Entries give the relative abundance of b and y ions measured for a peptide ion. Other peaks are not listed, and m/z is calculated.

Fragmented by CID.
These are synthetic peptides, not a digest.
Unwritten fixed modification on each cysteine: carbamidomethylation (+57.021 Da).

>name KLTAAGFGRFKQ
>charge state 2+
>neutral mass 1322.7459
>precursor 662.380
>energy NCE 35
ProductMz,Relative intensity,annotation
589.346,1000,b11^2
839.452,291,y7
598.333,265,y11^2
541.791,205,y10^2
1082.574,158,y10
910.489,154,y8
635.362,106,y5
981.526,104,y9
485.308,65,b5
1177.684,65,b11
782.431,60,y6
1049.589,58,b10
1195.658,38,y11
689.398,37,b7
242.186,33,b2
902.521,32,b9
455.748,28,y8^2
414.271,28,b4
525.298,27,b10^2
491.267,21,y9^2
578.341,14,y4
422.240,14,y3
343.234,13,b3
275.171,10,y2
746.420,10,b8
420.230,7,y7^2
451.764,4,b9^2
391.719,2,y6^2
345.203,1,b7^2
271.668,1,b6^2
$$$$

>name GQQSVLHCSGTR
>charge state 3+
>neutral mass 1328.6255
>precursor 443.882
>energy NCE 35
ProductMz,Relative intensity,annotation
572.780,1000,y10^2
508.751,605,y9^2
186.087,188,b2
465.235,124,y8^2
359.158,94,y6^2
314.146,68,b3
500.246,39,b5
580.251,33,y5
401.178,21,b4
420.220,20,y4
578.264,15,b11^2
333.188,13,y3
499.230,10,b9^2
613.330,9,b6
290.629,8,y5^2
375.698,8,b7^2
717.310,7,y6
175.119,4,y1
830.394,3,y7
455.714,3,b8^2
276.167,2,y2
929.462,1,y8
750.389,1,b7
210.614,1,y4^2
167.098,1,y3^2
138.587,1,y2^2
1054.474,1,b10
997.452,1,b9
$$$$

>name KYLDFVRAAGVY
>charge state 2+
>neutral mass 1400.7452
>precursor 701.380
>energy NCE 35
ProductMz,Relative intensity,annotation
610.843,1000,b11^2
882.483,355,y8
1110.594,331,y10
1273.658,298,y11
997.510,239,y9
520.277,209,b4
636.346,141,y6
735.415,134,y7
532.798,128,b9^2
561.309,93,b10^2
766.413,62,b6
1064.589,61,b9
1220.679,55,b11
922.515,47,b7
993.552,43,b8
405.250,43,b3
667.345,43,b5
637.332,42,y11^2
1121.610,42,b10
292.166,40,b2
497.279,20,b8^2
281.150,16,y2
480.245,11,y5
409.208,9,y4
338.171,8,y3
461.761,5,b7^2
499.259,3,y9^2
368.211,2,y7^2
$$$$

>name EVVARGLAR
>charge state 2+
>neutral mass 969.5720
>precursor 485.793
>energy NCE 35
ProductMz,Relative intensity,annotation
371.738,1000,y7^2
421.272,902,y8^2
796.468,309,b8
175.119,274,y1
725.430,260,b7
416.262,252,y4
229.118,230,b2
555.325,161,b5
742.468,122,y7
363.219,69,b7^2
359.240,53,y3
322.204,42,y6^2
246.156,41,y2
643.400,40,y6
328.187,33,b3
399.224,30,b4
278.166,25,b5^2
572.363,11,y5
612.346,8,b6
$$$$

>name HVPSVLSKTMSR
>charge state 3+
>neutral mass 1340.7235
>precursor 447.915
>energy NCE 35
ProductMz,Relative intensity,annotation
553.305,1000,y10^2
237.135,227,b2
494.239,145,y4
602.840,107,y11^2
411.729,70,y7^2
633.372,55,b6
520.288,52,b5
709.366,50,y6
622.334,48,y5
720.404,36,b7
393.191,35,y3
355.187,30,y6^2
424.753,24,b8^2
421.219,23,b4
461.263,22,y8^2
360.706,18,b7^2
247.623,18,y4^2
822.450,17,y7
504.779,15,y9^2
262.151,15,y2
175.119,15,y1
311.671,13,y5^2
475.277,10,b9^2
584.313,7,b11^2
317.190,6,b6^2
197.099,5,y3^2
848.499,5,b8
211.113,4,b4^2
334.187,4,b3
921.519,3,y8
260.648,3,b5^2
1008.551,1,y9
949.547,1,b9
131.579,1,y2^2
$$$$

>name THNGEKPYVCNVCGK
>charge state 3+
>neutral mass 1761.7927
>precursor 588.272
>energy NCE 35
ProductMz,Relative intensity,annotation
762.850,1000,y13^2
705.829,189,y12^2
239.114,135,b2
548.749,117,y9^2
737.307,75,y6
1096.491,57,y9
577.276,53,y5
513.754,37,b9^2
612.797,35,y10^2
836.375,31,y7
539.221,29,b5
780.340,27,b13^2
353.157,25,b3
364.165,23,y3
667.316,22,b6
700.325,21,b12^2
464.220,19,b8^2
500.223,18,y8^2
808.851,13,b14^2
463.233,12,y4
204.134,11,y2
999.439,11,y8
650.791,9,b11^2
369.157,7,y6^2
410.178,7,b4
418.691,6,y7^2
382.688,5,b7^2
927.432,4,b8
1224.586,3,y10
593.769,3,b10^2
1026.500,3,b9
334.162,1,b6^2
1186.531,1,b10
232.120,1,y4^2
270.114,1,b5^2
1399.642,1,b12
289.142,1,y5^2
177.082,1,b3^2
$$$$

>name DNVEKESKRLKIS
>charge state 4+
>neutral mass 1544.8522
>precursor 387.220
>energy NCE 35
ProductMz,Relative intensity,annotation
363.564,1000,y9^3
277.852,763,y7^3
465.730,449,b8^2
230.077,266,b2
230.660,266,y4^2
443.249,130,b11^3
320.866,125,y8^3
544.843,123,y9^2
460.313,117,y4
458.188,113,b4
372.758,100,y6^2
329.146,82,b3
609.364,61,y10^2
715.326,57,b6
600.323,43,b10^2
219.134,33,y2
308.711,30,y5^2
658.898,22,y11^2
664.370,20,b11^2
293.645,15,b5^2
586.283,13,b5
616.414,10,y5
543.781,7,b9^2
174.118,2,y3^2
206.143,1,y5^3
831.541,1,y7
744.509,1,y6
960.584,1,y8
1217.721,1,y10
802.358,1,b7
$$$$

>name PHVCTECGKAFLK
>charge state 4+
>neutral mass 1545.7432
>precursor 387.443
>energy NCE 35
ProductMz,Relative intensity,annotation
527.273,1000,y9^2
380.836,733,b10^3
235.119,503,b2
467.553,369,b12^3
412.228,360,y7^2
476.750,331,y8^2
438.218,239,y11^3
644.284,211,b11^2
478.302,205,y4
247.613,126,b4^2
334.187,121,b3
494.218,117,b4
275.155,99,y7^3
607.289,96,y10^2
351.851,92,y9^3
405.195,91,y10^3
471.184,83,b8^2
362.658,73,b6^2
147.113,67,y1
332.213,63,y6^2
483.904,54,y12^3
357.157,47,b9^3
260.197,44,y2
442.673,42,b7^2
595.266,42,b5
407.265,34,y3
298.136,28,b5^2
429.858,25,b11^3
167.597,23,b3^2
570.750,23,b10^2
535.231,20,b9^2
823.449,17,y7
724.308,17,b6
663.419,13,y6
318.169,13,y8^3
239.655,13,y4^2
204.136,10,y3^2
606.397,6,y5
941.360,5,b8
725.352,4,y12^2
118.063,2,b2^2
884.339,2,b7
700.826,2,b12^2
952.492,1,y8
$$$$

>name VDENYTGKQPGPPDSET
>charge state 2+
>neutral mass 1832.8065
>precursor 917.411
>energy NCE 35
ProductMz,Relative intensity,annotation
799.347,1000,y8
1035.474,689,b9
1213.570,310,y12
645.273,245,y6
857.881,237,b16^2
1112.522,229,y11
907.416,172,b8
1189.548,164,b11
810.363,134,y15^2
621.251,95,b5
1055.500,86,y10
745.842,65,y14^2
1376.633,58,y13
702.294,55,y7
722.299,41,b6
1132.527,34,b10
548.220,31,y5
595.278,27,b11^2
779.321,25,b7
458.188,24,b4
1286.601,22,b12
927.405,20,y9
749.844,20,b14^2
692.331,14,b13^2
454.211,13,b8^2
451.167,8,y4
607.288,8,y12^2
518.241,6,b9^2
344.145,4,b3
1383.654,4,b13
336.140,4,y3
1585.713,4,b15
1490.676,3,y14
1498.681,2,b14
556.765,2,y11^2
$$$$

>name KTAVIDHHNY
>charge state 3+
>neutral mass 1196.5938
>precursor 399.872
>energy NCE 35
ProductMz,Relative intensity,annotation
383.216,1000,b7^2
535.257,315,y9^2
285.625,156,y4^2
484.733,108,y8^2
182.081,101,y1
343.138,88,y5^2
451.746,79,b8^2
296.124,77,y2
400.255,58,b4
217.095,48,y3^2
449.214,45,y7^2
628.366,39,b6
433.183,33,y3
301.187,26,b3
230.150,24,b2
570.242,18,y4
685.269,15,y5
798.353,10,y6
257.173,8,b5^2
$$$$

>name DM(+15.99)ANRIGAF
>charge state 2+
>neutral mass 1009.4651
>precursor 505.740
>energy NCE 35
ProductMz,Relative intensity,annotation
423.200,1000,b8^2
748.410,657,y7
717.335,632,b6
845.393,599,b8
166.086,483,y1
604.251,426,b5
407.229,353,y4
263.070,292,b2
774.356,243,b7
677.373,241,y6
294.145,195,y3
237.123,175,y2
448.150,160,b4
448.226,160,y8^2
563.330,159,y5
334.107,104,b3
387.682,70,b7^2
359.171,11,b6^2
339.190,6,y6^2
374.709,5,y7^2
302.629,3,b5^2
282.169,1,y5^2
$$$$

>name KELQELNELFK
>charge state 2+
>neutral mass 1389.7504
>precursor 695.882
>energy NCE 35
ProductMz,Relative intensity,annotation
1133.620,1000,y9
1262.663,847,y10
892.477,652,y7
1097.584,622,b9
1244.652,503,b10
763.435,451,y6
1020.536,439,y8
984.500,345,b8
650.351,335,y5
294.181,276,y2
407.265,186,y3
741.414,150,b6
371.211,144,b6^2
371.229,144,b3
536.308,129,y4
628.330,127,b5
492.753,90,b8^2
855.457,85,b7
258.145,72,b2
499.287,53,b4
567.314,27,y9^2
549.295,26,b9^2
622.830,22,b10^2
631.835,12,y10^2
510.772,9,y8^2
$$$$